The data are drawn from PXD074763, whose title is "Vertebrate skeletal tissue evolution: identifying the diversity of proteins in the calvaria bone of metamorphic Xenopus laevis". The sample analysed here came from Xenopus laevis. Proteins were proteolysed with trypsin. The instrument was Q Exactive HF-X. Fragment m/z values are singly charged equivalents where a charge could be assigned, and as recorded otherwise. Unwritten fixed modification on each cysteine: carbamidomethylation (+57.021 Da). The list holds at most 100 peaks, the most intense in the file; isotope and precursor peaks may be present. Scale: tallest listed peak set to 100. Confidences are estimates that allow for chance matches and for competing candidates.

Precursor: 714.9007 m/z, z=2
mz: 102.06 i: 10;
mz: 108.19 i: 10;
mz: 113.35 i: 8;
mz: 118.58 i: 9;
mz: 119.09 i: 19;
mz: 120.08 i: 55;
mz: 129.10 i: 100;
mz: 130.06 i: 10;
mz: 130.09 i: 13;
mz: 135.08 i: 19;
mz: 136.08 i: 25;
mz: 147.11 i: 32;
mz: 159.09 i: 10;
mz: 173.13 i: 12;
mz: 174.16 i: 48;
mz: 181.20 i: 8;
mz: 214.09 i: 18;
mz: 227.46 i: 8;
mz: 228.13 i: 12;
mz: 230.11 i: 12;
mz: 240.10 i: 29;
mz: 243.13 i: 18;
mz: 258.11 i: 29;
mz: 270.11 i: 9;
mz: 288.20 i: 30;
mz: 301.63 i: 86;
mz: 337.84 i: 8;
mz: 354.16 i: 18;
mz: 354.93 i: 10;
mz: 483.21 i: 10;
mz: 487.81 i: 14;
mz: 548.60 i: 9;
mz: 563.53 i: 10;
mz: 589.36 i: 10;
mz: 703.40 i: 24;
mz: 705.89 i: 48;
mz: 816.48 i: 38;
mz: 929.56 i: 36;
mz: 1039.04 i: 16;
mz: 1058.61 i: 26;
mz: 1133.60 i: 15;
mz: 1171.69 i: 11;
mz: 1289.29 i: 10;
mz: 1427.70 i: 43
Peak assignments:
y1	147.11
y5	589.36
y6	703.40
y7	816.48
y8	929.56
y9	1058.61
y10	1171.69
b2	258.11
y1-H2O	129.10
y1-NH3	130.09
b2-H2O	240.10
b3-NH3	354.16
b4-NH3	483.21
a2	230.11
parent-H2O²⁺	705.89
imm. E	102.06
Leading candidate: QEIELLNSELLK
Probability correct: 99%
Lower-ranked matches: nothing close
Modified residues: none; Calculated monoisotopic mass: 1427.7872 Da; Explained intensity: 45%; Stretches of unproven order: Q1-E2, S8-L11